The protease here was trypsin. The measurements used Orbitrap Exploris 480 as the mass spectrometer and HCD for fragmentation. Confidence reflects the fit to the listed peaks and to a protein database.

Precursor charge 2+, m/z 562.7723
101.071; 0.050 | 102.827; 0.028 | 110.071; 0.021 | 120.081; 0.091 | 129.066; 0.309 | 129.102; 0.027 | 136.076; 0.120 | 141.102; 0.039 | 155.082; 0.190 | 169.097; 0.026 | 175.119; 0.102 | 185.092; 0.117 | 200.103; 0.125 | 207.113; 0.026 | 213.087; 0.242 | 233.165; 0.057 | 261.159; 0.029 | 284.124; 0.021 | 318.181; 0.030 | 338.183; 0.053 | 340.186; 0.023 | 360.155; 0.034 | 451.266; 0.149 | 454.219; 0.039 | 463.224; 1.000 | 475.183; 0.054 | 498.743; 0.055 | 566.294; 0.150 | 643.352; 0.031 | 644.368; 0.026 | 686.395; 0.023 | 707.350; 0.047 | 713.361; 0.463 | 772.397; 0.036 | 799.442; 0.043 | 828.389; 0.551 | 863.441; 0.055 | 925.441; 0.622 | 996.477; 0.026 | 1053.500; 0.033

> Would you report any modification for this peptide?
No reportable modification.

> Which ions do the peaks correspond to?
- 175.119: y_1 +R
- 338.183: y_2 +Y
- 451.266: y_3 +L
- 566.294: y_4 +D
- 713.361: y_5 +F
- 828.389: y_6 +D
- 925.441: y_7 +P
- 463.224: y_7 2+
- 996.477: y_8 +A
- 498.743: y_8 2+
- 1053.500: y_9 +G
- 129.066: b_2 +AG
- 200.103: b_3 +A
- 454.219: y_7-H2O 2+
- 101.071: a_2
- 141.102: int(AP-CO)
- 169.097: int(AP)
- 185.092: int(PD-CO)
- 213.087: int(PD)
- 284.124: int(APD)
- 360.155: int(PDF)
- 475.183: int(PDFD)
- 120.081: imm(F)
- 136.076: imm(Y)

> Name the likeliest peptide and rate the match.
AGAPDFDLYR
Match probability: 99%

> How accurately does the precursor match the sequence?
Theory gives m/z 562.7722; the error is then +0.2 ppm.

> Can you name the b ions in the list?
b2 and b3.

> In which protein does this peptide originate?
Probable acyl-CoA dehydrogenase fadE25 (C0Q92_10770, A0A845VFJ7, Streptomyces albidoflavus), residues 2 to 11; the same sequence is also encoded elsewhere (other genes: 1).

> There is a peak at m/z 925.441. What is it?
At m/z 925.441: y_7, corresponding to the last 7 residues (PDFDLYR), charge 1+.